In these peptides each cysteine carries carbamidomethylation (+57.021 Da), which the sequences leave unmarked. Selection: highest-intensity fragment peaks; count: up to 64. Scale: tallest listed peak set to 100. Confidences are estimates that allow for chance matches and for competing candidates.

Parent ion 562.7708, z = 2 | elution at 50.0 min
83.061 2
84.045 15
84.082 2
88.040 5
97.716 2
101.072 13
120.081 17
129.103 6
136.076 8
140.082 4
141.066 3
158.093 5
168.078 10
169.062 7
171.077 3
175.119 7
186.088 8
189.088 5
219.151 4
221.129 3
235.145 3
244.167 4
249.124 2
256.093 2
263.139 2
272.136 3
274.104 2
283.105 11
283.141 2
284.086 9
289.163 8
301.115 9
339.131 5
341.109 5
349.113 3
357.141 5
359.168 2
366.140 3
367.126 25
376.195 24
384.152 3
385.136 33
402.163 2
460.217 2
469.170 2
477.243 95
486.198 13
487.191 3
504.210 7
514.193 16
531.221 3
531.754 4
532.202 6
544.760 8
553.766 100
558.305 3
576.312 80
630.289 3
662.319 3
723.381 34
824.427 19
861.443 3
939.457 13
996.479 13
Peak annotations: 175.119 y1 +R; 289.163 y3 +GG; 376.195 y4 +S; 477.243 y5 +T; 576.312 y6 +V; 723.381 y7 +F; 824.427 y8 +T; 939.457 y9 +D; 996.479 y10 +G; 186.088 b2 +QG; 301.115 b3 +D; 402.163 b4 +T; 272.136 y3-NH3; 359.168 y4-NH3; 460.217 y5-NH3; 558.305 y6-H2O; 168.078 b2-H2O; 169.062 b2-NH3; 283.105 b3-H2O; 284.086 b3-NH3; 384.152 b4-H2O; 385.136 b4-NH3; 531.221 b5-H2O; 532.202 b5-NH3; 630.289 b6-H2O; 101.072 a1; 158.093 a2; 553.766 prec-H2O^2; 171.077 TS-H2O internal; 189.088 TS internal; 221.129 TF-CO internal; 249.124 TF internal; 256.093 GDT-H2O internal; 274.104 GDT internal; 84.045 immonium Q-NH3; 88.040 immonium D; 120.081 immonium F
Candidate: QGDTFVTSGGR 0.99
Chemical formula: C46H73N15O18; Share of listed intensity explained: 80%; Bond coverage: 9 of 10; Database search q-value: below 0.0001; Species: Staphylococcus aureus; Measured neutral mass: 1123.527 Da; Order taken from the database: none

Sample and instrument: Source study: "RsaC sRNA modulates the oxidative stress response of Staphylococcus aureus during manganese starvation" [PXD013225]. The specimen is from Staphylococcus aureus. Sample conditions: material: cytoplasmic proteins; method: label-free nanoLC-MS/MS. Peptides were produced with trypsin as the protease.